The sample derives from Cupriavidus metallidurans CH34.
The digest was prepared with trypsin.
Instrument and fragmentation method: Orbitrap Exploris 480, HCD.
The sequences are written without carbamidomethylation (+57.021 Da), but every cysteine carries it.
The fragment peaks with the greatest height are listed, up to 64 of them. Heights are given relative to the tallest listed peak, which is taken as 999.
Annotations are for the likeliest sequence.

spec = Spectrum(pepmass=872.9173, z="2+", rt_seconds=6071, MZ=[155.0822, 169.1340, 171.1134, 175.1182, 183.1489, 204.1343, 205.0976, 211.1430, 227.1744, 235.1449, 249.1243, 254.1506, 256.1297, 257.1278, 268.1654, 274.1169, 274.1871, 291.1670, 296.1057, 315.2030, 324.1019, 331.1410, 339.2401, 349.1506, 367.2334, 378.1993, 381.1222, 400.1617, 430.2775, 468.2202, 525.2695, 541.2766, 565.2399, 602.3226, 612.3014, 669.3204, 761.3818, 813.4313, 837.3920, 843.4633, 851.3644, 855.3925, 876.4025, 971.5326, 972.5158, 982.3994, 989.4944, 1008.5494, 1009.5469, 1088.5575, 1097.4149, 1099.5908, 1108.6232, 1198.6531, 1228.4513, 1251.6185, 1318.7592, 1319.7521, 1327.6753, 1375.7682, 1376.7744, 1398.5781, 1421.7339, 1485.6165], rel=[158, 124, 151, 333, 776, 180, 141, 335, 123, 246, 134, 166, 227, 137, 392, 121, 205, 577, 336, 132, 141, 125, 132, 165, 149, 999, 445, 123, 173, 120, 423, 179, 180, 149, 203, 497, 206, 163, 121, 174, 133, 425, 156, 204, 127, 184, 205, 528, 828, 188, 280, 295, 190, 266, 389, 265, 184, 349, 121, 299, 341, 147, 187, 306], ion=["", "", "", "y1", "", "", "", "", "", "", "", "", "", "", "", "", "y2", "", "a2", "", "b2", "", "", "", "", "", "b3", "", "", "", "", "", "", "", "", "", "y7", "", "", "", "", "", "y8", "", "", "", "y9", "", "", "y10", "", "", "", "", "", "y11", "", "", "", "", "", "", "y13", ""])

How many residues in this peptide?
15 amino acid residues.

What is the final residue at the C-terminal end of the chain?
R = arginine.

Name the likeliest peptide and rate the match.
CYGLYVLDAETGEVR
Estimated probability: 99%

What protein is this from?
L-aspartate oxidase (nadB, Q1LJD1), residues 170 to 184.

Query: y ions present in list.
y1, y2, y7, y8, y9, y10, y11 and y13.